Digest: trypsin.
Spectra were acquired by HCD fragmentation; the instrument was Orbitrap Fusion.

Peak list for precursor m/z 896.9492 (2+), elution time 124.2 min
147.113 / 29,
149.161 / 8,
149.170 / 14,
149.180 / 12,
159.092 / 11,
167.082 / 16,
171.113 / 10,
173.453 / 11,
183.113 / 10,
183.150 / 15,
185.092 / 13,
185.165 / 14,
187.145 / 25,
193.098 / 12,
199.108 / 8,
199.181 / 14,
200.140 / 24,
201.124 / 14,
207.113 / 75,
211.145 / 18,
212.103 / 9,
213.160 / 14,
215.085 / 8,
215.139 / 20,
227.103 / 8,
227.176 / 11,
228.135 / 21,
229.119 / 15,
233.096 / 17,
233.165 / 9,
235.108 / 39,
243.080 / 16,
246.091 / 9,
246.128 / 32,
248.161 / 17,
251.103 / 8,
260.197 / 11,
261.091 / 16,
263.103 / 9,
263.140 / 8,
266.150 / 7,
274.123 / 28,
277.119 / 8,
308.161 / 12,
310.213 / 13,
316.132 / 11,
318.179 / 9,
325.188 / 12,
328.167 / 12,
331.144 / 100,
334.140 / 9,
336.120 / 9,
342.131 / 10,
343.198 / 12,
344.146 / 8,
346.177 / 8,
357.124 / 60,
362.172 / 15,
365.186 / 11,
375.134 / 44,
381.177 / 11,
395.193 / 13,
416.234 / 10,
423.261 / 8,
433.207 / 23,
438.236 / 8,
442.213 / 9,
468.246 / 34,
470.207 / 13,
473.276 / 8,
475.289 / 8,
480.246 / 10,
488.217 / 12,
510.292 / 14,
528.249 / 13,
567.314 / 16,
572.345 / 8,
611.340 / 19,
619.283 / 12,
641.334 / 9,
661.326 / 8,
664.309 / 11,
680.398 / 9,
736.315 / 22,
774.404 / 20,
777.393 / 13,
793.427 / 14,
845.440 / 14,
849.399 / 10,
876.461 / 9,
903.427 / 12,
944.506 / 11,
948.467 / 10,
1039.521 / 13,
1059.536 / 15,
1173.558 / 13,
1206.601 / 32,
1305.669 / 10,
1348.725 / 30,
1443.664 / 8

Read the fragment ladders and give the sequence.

The precursor at m/z 896.9492 with charge 2+ has a neutral mass of 1791.884 Da.

The y series goes from the C-terminus, and its starting value is water plus a proton (19.018):
y1 147.113: +128.095 = K
y2 260.197: +113.084 = L/I
y3 423.261: +163.064 = Y
y4 510.292: +87.031 = S
y5 611.340: +101.048 = T
y6 774.404: +163.064 = Y
y7 845.440: +71.036 = A
y8 944.506: +99.066 = V
y9 1059.536: +115.030 = D
y10 1206.601: +147.065 = F
y11 1305.669: +99.068 = V
Final y -> MH+: 487.22 = a gap, left open

The b ions, taken from the N-terminus, build up from a proton (1.007):
b2 261.091: +260.084 = a gap that fits E + M (order open)
b3 375.134: +114.043 = N
b4 488.217: +113.083 = L/I

These steps get as far as {260.084}NLVFDVAYTSYLK, leaving the gaps open. L is written for L/I.

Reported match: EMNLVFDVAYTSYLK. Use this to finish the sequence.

Gap 260.084 -> EM (260.083)
Peptide mass: 1791.875 Da (calculated).

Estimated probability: 99%
Explained peaks:
m/z 147.113: y1
m/z 260.197: y2
m/z 423.261: y3
m/z 510.292: y4
m/z 611.340: y5
m/z 774.404: y6
m/z 845.440: y7
m/z 944.506: y8
m/z 1059.536: y9
m/z 1206.601: y10
m/z 1305.669: y11
m/z 261.091: b2
m/z 375.134: b3
m/z 488.217: b4
m/z 243.080: b2-H2O
m/z 357.124: b3-H2O
m/z 470.207: b4-H2O
m/z 233.096: a2
m/z 362.172: internal-VFD
m/z 433.207: internal-FDVA